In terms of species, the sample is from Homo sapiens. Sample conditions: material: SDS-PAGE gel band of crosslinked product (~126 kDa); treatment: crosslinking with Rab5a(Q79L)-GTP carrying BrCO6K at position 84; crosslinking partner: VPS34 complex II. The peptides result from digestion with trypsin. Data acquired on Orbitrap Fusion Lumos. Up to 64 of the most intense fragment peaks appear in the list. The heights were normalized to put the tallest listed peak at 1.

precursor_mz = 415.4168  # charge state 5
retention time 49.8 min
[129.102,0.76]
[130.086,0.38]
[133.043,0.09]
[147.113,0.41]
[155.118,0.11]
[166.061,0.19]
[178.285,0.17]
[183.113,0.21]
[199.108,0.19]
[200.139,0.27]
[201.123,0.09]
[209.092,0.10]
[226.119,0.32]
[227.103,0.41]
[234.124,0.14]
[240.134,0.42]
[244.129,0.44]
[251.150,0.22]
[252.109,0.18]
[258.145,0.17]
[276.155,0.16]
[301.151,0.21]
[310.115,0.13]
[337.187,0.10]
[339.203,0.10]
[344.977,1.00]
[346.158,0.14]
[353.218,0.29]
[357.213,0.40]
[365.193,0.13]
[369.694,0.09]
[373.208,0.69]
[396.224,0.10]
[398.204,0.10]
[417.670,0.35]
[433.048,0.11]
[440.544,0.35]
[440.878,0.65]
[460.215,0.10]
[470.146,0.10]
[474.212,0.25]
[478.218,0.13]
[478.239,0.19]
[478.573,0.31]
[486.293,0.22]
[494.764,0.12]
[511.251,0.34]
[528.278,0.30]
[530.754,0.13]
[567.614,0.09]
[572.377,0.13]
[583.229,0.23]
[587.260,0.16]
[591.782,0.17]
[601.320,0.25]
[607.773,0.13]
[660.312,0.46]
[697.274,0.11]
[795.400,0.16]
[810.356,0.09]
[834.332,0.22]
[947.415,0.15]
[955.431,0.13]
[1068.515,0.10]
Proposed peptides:
#1 KDLGNIIHNLC(cam)GHDLPEK	0.99
Modified residues: carbamidomethylation on C11; Molecular formula: C89H145N27O28S; Calculated mass: 2072.0473 Da; Precursor error: +0.1 ppm; Explained intensity: 58%; Bond coverage: 15 of 17; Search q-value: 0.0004; From protein: Phosphoinositide 3-kinase regulatory subunit 4 (PIK3R4, Q99570); Residues: 348-365; Order not shown by the fragments: K1-D2, G4-N5
Interpreted peaks: y1+ (147.113), y2+ (276.155), y3+ (373.208), y4+ (486.293), y5+ (601.320), y6++ (369.694), y7+ (795.400), y7++ (398.204), y8+ (955.431), y8++ (478.218), y9+ (1068.515), y10++ (591.782), y11++ (660.312), y11+++ (440.544), y12+++ (478.239), b2+ (244.129), b3+ (357.213), b5+ (528.278), y1-H2O+ (129.102), y1-NH3+ (130.086), y2-H2O+ (258.145), b2-H2O+ (226.119), b2-NH3+ (227.103), b3-H2O+ (339.203), b4-H2O+ (396.224), b4-NH3++ (199.108), b5-NH3+ (511.251), b9-NH3++ (494.764), int IH (251.150), int HN (252.109), int GHD (310.115), int IHN (365.193), int C(cam)GHD (470.146), C(cam) immonium (133.043), y12+++ iso1 (478.573)